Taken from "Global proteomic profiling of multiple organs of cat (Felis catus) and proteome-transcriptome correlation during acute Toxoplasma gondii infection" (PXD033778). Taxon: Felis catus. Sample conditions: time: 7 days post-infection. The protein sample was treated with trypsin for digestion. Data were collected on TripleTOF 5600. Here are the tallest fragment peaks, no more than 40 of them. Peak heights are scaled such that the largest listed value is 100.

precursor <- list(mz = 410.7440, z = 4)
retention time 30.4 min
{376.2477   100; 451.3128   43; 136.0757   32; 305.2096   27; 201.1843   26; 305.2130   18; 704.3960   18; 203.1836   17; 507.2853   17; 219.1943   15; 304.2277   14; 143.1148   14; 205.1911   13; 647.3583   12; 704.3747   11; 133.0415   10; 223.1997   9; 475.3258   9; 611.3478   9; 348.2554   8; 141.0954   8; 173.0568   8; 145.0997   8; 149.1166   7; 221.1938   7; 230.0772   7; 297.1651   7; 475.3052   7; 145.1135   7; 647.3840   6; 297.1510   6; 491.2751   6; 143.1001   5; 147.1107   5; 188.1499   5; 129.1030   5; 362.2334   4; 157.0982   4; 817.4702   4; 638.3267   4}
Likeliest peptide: [iTRAQ8plex]-AVGDGIVLC[Carbamidomethyl]K[iTRAQ8plex]
Est. probability: 99%
Could also be: n/a
Error: -7.3 ppm; Matched intensity: 44%; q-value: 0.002; Stretches of unproven order: G3-D4, V7-L8
Fragment assignments: b1 at 376.2477 | y1 at 451.3128 | tag ion at 305.2130 | b5 at 704.3960 | b4 at 647.3583 | C(cam) immonium at 133.0415 | b2 at 475.3258 | y2 at 611.3478 | a1 at 348.2554 | GDG internal at 230.0772 | b6 at 817.4702